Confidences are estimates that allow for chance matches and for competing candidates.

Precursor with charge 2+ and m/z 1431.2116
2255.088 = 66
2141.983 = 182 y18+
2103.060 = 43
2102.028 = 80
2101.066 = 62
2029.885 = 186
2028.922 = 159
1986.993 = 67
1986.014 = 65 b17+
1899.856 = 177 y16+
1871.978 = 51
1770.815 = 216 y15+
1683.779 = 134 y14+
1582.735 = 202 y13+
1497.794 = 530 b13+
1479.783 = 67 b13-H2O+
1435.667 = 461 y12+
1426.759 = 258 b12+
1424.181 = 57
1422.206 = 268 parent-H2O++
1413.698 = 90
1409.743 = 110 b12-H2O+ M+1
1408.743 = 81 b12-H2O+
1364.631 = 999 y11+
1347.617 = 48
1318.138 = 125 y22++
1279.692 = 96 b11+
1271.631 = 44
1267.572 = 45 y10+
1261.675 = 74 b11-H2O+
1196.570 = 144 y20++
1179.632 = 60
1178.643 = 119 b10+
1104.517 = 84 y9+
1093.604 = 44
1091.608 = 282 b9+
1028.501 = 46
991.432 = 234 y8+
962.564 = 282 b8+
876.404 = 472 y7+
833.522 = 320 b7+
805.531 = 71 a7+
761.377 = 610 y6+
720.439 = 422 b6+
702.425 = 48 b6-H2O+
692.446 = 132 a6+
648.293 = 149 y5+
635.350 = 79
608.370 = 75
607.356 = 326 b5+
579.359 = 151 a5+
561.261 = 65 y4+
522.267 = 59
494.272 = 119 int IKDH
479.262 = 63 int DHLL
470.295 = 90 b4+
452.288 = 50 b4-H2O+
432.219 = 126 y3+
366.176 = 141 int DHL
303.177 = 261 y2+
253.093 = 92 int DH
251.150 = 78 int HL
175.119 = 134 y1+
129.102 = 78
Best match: IIKDHLLEESTFAPYIDDLSEEQR
Confidence: 0.99
Modifications: none; Theoretical neutral mass: 2860.4131 Da; Share of listed intensity explained: 87%; Bonds covered: 21 of 23; Organism: Homo sapiens; Measured neutral mass: 2860.409 Da; Residues whose order the peaks leave open: K3-D4

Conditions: The sample is from Homo sapiens. Proteins were digested with trypsin. The technique used to fragment the peptides was HCD.